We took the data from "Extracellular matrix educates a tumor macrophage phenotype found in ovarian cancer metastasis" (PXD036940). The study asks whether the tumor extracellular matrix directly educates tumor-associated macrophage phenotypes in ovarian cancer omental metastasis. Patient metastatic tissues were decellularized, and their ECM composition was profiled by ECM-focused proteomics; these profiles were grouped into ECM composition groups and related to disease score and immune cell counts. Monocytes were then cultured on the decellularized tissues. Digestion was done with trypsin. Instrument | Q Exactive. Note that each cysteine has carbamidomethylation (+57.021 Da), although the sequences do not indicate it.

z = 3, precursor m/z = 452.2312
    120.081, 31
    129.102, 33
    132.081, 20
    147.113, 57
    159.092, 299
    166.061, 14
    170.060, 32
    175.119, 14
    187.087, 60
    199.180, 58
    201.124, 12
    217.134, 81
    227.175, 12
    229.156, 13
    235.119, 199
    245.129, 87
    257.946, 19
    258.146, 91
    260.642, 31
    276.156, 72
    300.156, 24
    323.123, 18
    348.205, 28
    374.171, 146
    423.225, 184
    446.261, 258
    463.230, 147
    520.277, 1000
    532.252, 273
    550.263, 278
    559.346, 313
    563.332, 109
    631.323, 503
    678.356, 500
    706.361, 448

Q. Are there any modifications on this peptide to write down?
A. No, there is none to report.

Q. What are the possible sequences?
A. PHIDSVWPFEK
Certainty: 99%
Also possible: -

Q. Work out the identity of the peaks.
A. 147.113 = y1 | 276.156 = y2 | 423.225 = y3 | 520.277 = y4 | 260.642 = y4++ | 706.361 = y5 | 235.119 = b2 | 348.205 = b3 | 463.230 = b4 | 550.263 = b5 | 129.102 = y1-H2O | 258.146 = y2-H2O | 532.252 = b5-H2O | 631.323 = b6-H2O | 217.134 = int(PF-CO) | 245.129 = int(PF) | 374.171 = int(PFE) | 120.081 = immonium F | 159.092 = immonium W

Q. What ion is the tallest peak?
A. m/z 520.277, ion y4, the last 4 residues (PFEK), charge 1+.

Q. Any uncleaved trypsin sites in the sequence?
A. No.